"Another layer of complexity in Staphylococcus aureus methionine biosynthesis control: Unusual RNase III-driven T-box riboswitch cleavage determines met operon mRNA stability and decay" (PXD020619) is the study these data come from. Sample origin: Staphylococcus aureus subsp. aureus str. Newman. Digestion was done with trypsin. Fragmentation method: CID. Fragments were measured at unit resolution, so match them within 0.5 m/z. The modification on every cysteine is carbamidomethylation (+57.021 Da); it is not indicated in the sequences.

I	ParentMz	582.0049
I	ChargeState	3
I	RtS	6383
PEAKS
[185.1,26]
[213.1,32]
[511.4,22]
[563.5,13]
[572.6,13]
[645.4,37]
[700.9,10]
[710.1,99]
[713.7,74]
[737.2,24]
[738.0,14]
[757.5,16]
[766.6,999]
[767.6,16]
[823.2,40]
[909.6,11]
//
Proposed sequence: VIIETVLLDHDEIVK(+8.01)
How sure: 90%
PTMs: a heavy SILAC label on K15 | Elemental formula: C73[13C]6H134N16[15N]2O25 | Theoretical neutral mass: 1742.9910 Da | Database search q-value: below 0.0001 | Observed mass: 1742.993 Da
Annotation: 766.6 (y13^2+), 710.1 (y12^2+), 823.2 (y14^2+), 645.4 (y11^2+), 213.1 (b2), 185.1 (a2), 511.4 (y13^3+)